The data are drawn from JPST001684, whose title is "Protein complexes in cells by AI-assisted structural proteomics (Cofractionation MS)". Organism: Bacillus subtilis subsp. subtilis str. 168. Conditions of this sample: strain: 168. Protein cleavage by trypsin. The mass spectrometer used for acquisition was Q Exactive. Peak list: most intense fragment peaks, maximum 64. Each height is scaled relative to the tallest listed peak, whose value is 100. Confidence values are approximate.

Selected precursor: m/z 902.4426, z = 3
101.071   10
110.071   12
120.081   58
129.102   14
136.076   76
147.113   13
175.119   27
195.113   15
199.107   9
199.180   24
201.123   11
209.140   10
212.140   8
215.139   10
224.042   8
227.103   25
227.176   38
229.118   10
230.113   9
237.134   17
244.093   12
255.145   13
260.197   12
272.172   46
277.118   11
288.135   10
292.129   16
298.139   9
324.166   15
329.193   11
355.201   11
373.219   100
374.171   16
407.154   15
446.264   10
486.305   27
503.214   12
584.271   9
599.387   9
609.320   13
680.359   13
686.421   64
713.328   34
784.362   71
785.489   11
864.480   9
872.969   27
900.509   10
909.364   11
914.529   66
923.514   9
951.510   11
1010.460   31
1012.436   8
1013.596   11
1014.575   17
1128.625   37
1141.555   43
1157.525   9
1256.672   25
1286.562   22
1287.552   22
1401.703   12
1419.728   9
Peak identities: no assignments
Call: no confident match